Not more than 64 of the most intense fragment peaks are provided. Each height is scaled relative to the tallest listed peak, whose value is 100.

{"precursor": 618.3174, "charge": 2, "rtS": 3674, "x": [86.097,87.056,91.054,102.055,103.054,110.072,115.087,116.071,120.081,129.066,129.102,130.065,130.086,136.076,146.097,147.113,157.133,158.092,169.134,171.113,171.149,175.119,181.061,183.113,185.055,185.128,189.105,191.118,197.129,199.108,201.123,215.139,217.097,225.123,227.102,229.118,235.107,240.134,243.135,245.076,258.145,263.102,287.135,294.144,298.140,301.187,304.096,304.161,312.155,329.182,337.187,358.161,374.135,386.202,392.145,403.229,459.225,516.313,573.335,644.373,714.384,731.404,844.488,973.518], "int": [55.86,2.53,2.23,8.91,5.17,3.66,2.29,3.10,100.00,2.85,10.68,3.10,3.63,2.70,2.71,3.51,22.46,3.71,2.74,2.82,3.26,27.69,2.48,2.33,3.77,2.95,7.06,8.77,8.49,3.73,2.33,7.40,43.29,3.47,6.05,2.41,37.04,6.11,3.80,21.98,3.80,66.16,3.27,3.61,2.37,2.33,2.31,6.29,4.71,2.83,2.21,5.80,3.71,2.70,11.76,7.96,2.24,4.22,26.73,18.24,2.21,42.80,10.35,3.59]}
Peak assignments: immonium L/I (86.10) | immonium E (102.06) | immonium F (120.08) | AG internal (129.07) | y1-NH3+ (158.09) | GL internal (171.11) | y1+ (175.12) | LS-H2O internal (183.11) | LS internal (201.12) | EL-CO internal (215.14) | EL-H2O internal (225.12) | VE internal (229.12) | a2+ (235.11) | EL internal (243.14) | DE internal (245.08) | b2+ (263.10) | y2-NH3+ (287.14) | y2+ (304.16) | LSAG internal (329.18) | DEL internal (358.16) | b3-H2O+ (374.14) | y3-NH3+ (386.20) | b3+ (392.15) | y3+ (403.23) | y4+ (516.31) | y5+ (573.34) | y6+ (644.37) | y7-NH3+ (714.38) | y7+ (731.40) | y8+ (844.49)
Match: FDELSAGLVER (secure)
PTMs: none | Chemical formula: C54H86N14O19 | Theoretical neutral mass: 1234.6194 Da | Source protein: Chaperone protein DnaK (dnaK, P05646) | Neutral mass: 1234.620 Da | Residues whose order the peaks leave open: F1-D2

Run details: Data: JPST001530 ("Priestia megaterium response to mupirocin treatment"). The biological source of the sample is Priestia megaterium NBRC 15308 = ATCC 14581. Experimental condition: strain: NBRC 15308 (ATCC 14581). Proteins were digested with trypsin. The experiment used Q Exactive as its mass spectrometer.